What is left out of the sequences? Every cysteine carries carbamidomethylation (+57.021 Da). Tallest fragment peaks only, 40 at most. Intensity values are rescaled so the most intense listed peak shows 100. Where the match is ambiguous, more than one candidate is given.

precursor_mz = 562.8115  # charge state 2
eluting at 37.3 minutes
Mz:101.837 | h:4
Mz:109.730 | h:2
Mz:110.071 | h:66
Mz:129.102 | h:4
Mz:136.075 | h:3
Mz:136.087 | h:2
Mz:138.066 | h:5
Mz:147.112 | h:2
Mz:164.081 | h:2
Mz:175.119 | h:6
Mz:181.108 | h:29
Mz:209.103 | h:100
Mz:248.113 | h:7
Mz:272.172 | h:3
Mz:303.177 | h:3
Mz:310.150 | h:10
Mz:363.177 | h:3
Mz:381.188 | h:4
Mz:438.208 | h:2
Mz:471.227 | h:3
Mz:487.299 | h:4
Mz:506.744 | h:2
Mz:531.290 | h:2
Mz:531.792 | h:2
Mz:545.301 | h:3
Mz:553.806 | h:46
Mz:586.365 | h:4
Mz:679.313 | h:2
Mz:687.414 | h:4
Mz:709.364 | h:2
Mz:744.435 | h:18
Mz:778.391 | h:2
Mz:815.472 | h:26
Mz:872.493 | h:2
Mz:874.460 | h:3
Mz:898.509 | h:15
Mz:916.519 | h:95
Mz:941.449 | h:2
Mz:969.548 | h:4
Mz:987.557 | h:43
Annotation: 175.119 y1 | 303.177 y3 | 487.299 y5 | 586.365 y6 | 687.414 y7 | 744.435 y8 | 815.472 y9 | 916.519 y10 | 987.557 y11 | 209.103 b2 | 310.150 b3 | 381.188 b4 | 438.208 b5 | 709.364 b8 | 898.509 y10-18 | 969.548 y11-18 | 363.177 b4-18 | 181.108 a2 | 553.806 p-18^2 | 110.071 imm H
Best candidate: HATAGTVAIGAR
Estimated probability: 99%
Modifications: none
Mass error: -1.2 ppm
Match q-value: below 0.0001
Residues the ladder does not order: G10-A11

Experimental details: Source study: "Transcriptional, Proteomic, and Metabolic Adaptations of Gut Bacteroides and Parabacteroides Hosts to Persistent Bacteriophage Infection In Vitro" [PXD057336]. The digestion used trypsin. Instrument: Orbitrap Exploris 480; fragmentation: HCD.